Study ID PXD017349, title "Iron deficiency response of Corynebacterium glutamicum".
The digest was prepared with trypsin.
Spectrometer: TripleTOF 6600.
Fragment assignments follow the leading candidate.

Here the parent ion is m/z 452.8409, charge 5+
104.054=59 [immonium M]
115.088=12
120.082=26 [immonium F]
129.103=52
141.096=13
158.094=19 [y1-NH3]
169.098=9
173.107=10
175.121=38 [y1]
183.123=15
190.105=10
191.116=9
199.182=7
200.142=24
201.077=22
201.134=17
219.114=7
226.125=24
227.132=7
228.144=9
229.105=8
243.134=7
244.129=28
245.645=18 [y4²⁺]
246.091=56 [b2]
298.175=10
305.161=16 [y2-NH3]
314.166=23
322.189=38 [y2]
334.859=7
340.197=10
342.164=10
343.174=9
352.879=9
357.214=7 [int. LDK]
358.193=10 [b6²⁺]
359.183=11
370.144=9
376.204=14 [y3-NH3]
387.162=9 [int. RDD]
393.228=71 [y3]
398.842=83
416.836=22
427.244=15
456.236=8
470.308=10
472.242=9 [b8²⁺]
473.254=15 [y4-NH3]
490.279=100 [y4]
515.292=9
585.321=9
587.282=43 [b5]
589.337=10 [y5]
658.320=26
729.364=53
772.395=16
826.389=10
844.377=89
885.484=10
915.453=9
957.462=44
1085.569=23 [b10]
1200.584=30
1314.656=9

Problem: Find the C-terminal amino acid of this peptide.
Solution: R (arginine).

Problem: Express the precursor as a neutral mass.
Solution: Neutral mass: 2259.168 Da; formula: (m/z − 1.00728) × 5.

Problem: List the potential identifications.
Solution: MNILDKIDAASLRDDVPAFR
Match probability: 99%

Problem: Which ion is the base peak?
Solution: Peak m/z 490.279 -> y4: the last 4 residues (PAFR), charge 1+.

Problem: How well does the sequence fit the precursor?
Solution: The calculated value is m/z 452.8409, and the resulting error is 0.0 ppm.